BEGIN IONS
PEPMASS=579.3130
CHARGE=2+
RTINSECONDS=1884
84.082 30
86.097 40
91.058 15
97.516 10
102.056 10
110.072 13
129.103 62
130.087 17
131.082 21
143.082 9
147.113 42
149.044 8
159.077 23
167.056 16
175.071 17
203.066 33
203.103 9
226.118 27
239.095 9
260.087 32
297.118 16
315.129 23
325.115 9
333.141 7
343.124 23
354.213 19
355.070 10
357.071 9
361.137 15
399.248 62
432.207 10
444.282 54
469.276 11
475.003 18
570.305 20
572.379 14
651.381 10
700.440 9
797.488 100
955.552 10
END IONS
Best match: SN[Deamidated]GTPQKPSLK 98%
Chemical formula: C49H84N14O18 | Mass error: +2.3 ppm | Matched intensity: 78% | Backbone bonds with an ion: 7 of 10 | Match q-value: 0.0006 | Protein: Trifunctional UDP-glucose 4,6-dehydratase/UDP-4-keto-6-deoxy-D-glucose 3,5-epimerase/UDP-4-keto-L-rhamnose-reductase RHM1 (RHM1, Q9SYM5) | Location: 376-386 | Measured neutral mass: 1156.611 Da
Peak assignments:
immonium K-NH3	84.082
immonium L/I	86.097
y1-H2O+	129.103
y1-NH3+	130.087
internal GT-CO	131.082
y1+	147.113
internal GT	159.077
a2+	175.071
b2+	203.066
internal PQ	226.118
b3+	260.087
a4+	333.141
b4-H2O+	343.124
internal PQK	354.213
b4+	361.137
y7++	399.248
y4+	444.282
y9-H2O++	469.276
parent-H2O++	570.305
y5+	572.379
internal PQKPSL	651.381
y6+	700.440
y7+	797.488
y9+	955.552

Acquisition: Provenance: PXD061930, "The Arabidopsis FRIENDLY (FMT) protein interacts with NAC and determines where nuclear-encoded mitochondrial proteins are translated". The sample was sourced from Arabidopsis thaliana. Experimental condition: material: seedlings; time: 8 days growth, 6 h biotin labelling; medium: liquid medium; extract: streptavidin-purified biotinylated proteins, on-bead trypsin digest. Protease for the digest: trypsin. MS used: Q Exactive Plus.